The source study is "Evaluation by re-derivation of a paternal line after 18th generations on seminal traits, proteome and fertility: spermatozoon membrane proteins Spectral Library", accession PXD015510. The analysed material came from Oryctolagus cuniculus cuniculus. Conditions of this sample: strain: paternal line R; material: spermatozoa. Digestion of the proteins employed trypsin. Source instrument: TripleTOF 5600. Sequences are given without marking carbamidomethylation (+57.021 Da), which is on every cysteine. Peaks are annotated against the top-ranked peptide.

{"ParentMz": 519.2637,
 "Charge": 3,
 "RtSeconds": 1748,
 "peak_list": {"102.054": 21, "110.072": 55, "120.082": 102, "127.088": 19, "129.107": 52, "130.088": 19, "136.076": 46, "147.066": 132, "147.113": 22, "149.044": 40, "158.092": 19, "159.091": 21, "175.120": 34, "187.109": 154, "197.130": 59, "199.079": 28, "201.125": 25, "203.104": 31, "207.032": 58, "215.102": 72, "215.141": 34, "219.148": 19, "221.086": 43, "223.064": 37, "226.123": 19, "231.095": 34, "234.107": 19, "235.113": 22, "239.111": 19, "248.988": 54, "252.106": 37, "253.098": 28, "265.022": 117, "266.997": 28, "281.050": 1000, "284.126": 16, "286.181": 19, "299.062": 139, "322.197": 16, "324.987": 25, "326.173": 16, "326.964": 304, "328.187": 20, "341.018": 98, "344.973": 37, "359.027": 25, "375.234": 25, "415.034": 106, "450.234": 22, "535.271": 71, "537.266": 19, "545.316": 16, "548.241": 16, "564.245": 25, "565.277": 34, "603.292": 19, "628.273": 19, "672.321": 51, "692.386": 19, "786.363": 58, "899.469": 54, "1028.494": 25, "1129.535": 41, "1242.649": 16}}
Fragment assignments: [(102.054, "immonium E"), (110.072, "immonium H"), (158.092, "y1-NH3"), (175.120, "y1"), (187.109, "a2"), (215.102, "b2"), (286.181, "a3"), (375.234, "y3"), (450.234, "y7++"), (535.271, "y4"), (565.277, "y9++"), (672.321, "y5"), (786.363, "y6"), (899.469, "y7"), (1028.494, "y8"), (1129.535, "y9"), (1242.649, "y10")]
Ranked matches: {"DVVLTELNHCTVR": "probable"}
Mods: only the fixed ones
Formula: C65H110N20O22S
Error: -8.4 ppm
Intensity explained: 20%
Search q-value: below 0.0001
Taxon: Oryctolagus cuniculus
Neutral mass: 1554.769 Da
Stretches of unproven order: D1-V2, T11-V12